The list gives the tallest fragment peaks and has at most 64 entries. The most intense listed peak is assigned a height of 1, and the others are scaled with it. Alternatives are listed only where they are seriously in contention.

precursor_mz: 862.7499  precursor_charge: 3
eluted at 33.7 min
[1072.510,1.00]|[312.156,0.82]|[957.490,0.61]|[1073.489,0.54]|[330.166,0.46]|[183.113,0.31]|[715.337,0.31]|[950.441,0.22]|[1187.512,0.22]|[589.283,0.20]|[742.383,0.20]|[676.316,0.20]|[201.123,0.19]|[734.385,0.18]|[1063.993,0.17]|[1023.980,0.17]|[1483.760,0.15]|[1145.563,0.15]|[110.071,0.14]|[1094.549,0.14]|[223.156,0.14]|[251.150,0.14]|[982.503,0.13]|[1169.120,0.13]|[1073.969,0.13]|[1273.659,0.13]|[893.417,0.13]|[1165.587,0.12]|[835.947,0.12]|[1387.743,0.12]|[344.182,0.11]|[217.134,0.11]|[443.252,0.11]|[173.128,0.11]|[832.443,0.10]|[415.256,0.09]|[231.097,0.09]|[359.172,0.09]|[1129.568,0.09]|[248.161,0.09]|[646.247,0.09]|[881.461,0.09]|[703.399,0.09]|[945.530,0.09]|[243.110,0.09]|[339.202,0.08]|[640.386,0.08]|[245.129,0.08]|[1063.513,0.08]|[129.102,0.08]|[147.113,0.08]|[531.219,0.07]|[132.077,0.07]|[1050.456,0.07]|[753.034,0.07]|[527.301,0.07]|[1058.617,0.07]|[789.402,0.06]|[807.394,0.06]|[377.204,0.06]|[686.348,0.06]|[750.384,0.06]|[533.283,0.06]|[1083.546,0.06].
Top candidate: VTELPFNGDDFSVAHPALSPDETK (99%)
Chemical formula: C115H172N28O40 | Matched intensity: 61% | Bonds covered: 16 of 23 | Source protein: OmpA/MotB domain protein (Celly_0087, F0RFW2) | Location: 271-294 | Protein's organism: Cellulophaga lytica | Precursor neutral mass: 2585.228 Da
Peak identities: immonium H (110.071), y1-18 (129.102), y1 (147.113), a2 (173.128), b2-18 (183.113), b2 (201.123), int. PF-28 (217.134), int. TE (231.097), int. PF (245.129), y2 (248.161), b3-18 (312.156), b3 (330.166), int. TEL (344.182), int. PFN (359.172), y3 (377.204), a4 (415.256), b4 (443.252), int. PFNGD (531.219), y5 (589.283), int. PFNGDD (646.247), y6 (676.316), y21^3 (753.034), y7 (789.402), y15^2 (807.394), y17^2 (893.417), y18^2 (950.441), y9 (957.490), y19^2 (1023.980), y20-17^2 (1063.993), y20^2 (1072.510), y10 (1094.549), y11 (1165.587)
Likely also present: NQPLQYTFPANFTGK (2+, m/z 863.44): b2 (243.110), y7 (734.385), y9 (982.503), y10 (1145.563), y13 (1483.760)

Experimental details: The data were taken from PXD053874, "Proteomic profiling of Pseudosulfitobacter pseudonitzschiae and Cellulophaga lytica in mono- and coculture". The study's record names Cellulophaga lytica and Pseudosulfitobacter pseudonitzschiae. Sample details: material: cells from agar colonies; medium: RMAR agar (1.2% agar). The protein sample was treated with trypsin for digestion. The instrument in this experiment was Orbitrap Exploris 480; ions were fragmented by HCD.